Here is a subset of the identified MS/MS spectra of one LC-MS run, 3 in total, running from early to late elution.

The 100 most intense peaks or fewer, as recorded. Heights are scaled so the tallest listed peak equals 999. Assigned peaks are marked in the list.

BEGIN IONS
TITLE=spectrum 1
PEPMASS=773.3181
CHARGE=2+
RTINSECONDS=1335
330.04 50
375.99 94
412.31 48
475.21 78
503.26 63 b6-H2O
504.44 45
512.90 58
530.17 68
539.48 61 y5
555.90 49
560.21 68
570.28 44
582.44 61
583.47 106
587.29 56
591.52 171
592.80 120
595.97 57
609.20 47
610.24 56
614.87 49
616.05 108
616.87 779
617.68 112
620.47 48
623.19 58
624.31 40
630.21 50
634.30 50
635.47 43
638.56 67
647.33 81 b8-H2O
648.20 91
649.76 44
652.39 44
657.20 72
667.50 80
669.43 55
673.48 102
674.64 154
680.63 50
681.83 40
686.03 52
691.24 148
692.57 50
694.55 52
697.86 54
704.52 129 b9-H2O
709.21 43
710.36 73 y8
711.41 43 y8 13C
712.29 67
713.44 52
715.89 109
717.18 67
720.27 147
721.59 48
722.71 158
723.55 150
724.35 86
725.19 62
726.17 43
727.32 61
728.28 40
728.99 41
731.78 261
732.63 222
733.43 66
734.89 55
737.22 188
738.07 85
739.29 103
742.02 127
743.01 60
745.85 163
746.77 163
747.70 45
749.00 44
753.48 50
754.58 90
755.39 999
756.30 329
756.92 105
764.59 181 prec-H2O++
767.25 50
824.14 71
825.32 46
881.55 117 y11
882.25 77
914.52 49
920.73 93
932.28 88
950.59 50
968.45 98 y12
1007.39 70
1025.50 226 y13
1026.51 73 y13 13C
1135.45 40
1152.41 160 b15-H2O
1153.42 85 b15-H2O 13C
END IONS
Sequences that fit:
1) EGGGGYGSGGGGGGYGGSR (confidence 99%)

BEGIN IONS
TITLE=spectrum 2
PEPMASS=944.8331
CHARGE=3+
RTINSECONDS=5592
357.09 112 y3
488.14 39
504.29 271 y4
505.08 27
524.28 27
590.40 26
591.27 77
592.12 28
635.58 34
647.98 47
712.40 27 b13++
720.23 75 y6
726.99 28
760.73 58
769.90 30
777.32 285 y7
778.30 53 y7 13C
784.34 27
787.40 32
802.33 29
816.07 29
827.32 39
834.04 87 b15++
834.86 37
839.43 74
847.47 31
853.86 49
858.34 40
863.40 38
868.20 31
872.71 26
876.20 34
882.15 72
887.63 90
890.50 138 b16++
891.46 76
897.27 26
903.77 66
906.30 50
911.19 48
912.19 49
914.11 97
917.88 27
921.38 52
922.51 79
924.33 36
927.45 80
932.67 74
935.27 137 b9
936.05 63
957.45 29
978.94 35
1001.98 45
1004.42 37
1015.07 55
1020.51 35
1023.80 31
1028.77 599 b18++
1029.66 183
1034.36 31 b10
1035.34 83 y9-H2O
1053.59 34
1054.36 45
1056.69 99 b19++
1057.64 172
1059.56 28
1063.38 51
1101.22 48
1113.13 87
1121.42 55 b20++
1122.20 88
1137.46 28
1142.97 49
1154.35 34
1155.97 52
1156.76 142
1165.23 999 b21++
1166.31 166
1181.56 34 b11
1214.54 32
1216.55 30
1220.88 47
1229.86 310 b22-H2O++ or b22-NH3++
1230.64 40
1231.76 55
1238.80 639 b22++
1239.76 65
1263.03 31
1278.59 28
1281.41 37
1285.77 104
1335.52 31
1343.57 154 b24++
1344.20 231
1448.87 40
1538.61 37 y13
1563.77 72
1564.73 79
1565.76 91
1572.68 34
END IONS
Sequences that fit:
1) AAIRDPDPVVFLENELLYGESFPIK (confidence 99%)

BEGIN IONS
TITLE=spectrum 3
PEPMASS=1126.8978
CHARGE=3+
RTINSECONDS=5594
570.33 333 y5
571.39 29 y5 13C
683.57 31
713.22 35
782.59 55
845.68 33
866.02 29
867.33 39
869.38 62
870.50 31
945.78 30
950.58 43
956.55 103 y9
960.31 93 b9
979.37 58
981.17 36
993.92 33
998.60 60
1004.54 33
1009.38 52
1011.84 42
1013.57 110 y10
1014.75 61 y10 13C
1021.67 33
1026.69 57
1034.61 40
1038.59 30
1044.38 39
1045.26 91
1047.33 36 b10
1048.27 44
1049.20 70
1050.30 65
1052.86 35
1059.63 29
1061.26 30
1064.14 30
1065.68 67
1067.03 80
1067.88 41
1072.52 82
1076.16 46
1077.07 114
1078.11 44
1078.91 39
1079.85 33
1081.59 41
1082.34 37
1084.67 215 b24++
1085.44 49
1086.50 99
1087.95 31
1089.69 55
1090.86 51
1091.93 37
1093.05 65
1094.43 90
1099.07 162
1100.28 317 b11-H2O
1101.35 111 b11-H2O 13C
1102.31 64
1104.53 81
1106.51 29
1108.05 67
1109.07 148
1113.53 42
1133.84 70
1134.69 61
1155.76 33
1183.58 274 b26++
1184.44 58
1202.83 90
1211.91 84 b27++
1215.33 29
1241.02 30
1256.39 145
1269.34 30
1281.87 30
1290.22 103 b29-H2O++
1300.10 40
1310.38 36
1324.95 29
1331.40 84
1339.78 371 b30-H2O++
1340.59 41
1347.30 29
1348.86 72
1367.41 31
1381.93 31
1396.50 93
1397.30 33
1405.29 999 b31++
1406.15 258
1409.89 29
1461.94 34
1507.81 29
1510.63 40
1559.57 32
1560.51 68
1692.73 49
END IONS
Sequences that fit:
1) [Acetyl]-ADDHYSSAASAPSPAAAAAAEAAAVVGSSVIPIVNK (confidence 90%)

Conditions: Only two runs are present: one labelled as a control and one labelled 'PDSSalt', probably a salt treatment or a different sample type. Proteins were cut into peptides with trypsin. The peptide ions were fragmented by CID. Expect fragment mass errors of up to 0.5 m/z.